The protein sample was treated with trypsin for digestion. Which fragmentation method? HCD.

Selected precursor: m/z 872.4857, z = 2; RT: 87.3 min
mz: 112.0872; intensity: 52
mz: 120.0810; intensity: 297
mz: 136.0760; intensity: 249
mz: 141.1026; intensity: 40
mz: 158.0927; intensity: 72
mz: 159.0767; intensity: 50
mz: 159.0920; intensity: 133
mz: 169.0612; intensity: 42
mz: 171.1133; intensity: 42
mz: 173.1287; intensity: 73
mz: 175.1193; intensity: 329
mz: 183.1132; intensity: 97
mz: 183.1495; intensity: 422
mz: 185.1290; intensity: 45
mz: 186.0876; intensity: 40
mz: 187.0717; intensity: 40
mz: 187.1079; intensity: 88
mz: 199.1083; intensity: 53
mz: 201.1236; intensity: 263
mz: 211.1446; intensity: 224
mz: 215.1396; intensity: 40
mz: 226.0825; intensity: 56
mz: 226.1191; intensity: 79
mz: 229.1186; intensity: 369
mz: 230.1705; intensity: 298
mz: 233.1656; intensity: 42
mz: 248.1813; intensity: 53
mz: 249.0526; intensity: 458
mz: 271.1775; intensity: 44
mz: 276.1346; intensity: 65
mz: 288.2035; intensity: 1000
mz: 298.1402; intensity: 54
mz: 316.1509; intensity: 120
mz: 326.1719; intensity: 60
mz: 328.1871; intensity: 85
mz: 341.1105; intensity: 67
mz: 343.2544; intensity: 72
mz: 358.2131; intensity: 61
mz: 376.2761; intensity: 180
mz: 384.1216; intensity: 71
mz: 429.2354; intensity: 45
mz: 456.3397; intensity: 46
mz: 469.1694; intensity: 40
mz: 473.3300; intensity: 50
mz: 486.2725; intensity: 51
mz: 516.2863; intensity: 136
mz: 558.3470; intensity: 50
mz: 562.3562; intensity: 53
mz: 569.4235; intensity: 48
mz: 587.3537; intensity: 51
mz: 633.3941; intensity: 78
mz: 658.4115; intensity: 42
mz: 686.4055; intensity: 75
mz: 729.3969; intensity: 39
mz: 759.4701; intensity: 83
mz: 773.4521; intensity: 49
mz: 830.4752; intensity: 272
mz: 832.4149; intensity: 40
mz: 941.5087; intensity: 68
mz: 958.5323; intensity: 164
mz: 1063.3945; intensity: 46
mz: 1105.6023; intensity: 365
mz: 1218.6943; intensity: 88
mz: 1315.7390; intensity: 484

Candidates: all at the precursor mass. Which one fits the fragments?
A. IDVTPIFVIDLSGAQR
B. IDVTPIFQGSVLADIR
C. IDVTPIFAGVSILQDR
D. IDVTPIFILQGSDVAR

B. The counts of b and y ions that match are 8 for A, 12 for B, 9 for C and 8 for D.

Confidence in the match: 99%
What each peak is: 175.1193: y1, 288.2035: y2, 587.3537: y5, 773.4521: y7, 830.4752: y8, 958.5323: y9, 1105.6023: y10, 1218.6943: y11, 1315.7390: y12, 229.1186: b2, 328.1871: b3, 429.2354: b4, 158.0927: y1-NH3, 271.1775: y2-NH3, 941.5087: y9-NH3, 201.1236: a2, 159.0767: internal AD-CO, 171.1133: internal TP-CO, 183.1495: internal PI-CO, 185.1290: internal LA, 186.0876: internal QG, 187.0717: internal AD, 187.1079: internal SV, 199.1083: internal TP, 211.1446: internal PI, 276.1346: internal FQ, 298.1402: internal DVT-H2O, 316.1509: internal DVT, 358.2131: internal PIF, 486.2725: internal PIFQ, 112.0872: Imm-R-NH3, 120.0810: Imm-F